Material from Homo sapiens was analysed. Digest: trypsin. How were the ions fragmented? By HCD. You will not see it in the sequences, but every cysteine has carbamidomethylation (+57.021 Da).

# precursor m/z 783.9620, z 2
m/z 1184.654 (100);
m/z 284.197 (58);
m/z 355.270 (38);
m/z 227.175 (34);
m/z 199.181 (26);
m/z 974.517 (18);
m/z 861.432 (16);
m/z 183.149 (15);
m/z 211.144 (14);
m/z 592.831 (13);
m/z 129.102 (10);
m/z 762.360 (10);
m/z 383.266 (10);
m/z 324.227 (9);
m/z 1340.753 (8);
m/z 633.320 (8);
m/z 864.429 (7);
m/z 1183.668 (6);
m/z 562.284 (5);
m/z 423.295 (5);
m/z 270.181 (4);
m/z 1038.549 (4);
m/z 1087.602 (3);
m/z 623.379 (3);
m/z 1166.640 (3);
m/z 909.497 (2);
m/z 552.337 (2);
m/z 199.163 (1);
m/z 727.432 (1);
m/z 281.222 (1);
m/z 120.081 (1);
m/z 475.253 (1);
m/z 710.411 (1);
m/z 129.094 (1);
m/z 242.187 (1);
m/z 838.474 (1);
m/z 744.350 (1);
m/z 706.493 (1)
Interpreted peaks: 129.102 (y1-H2O), 183.149 (internal PI-CO), 199.181 (a2), 211.144 (internal PI), 227.175 (b2), 270.181 (internal LGV), 284.197 (b3), 324.227 (internal PII), 355.270 (a4), 383.266 (b4), 423.295 (internal VPII), 475.253 (y4), 552.337 (internal PIIVQ[Deamidated]), 562.284 (y5), 592.831 (y11 2+), 623.379 (internal PIIVQ[Deamidated]A), 633.320 (y6), 706.493 (b7), 744.350 (y7-H2O), 762.360 (y7), 861.432 (y8), 974.517 (y9), 1087.602 (y10), 1166.640 (y11-H2O), 1184.654 (y11), 1340.753 (y13)
Match: LLGVPIIVQ[Deamidated]ASQAEK
Match confidence: near certain
Modifications: deamidation on Q9
Theoretical neutral mass: 1565.9029 Da
Bond coverage: 10 of 14
From protein: Probable RNA-binding protein 23 (RBM23, Q86U06)
Position in protein: 231-245
Taxon: Homo sapiens
Order taken from the database: Q12-K15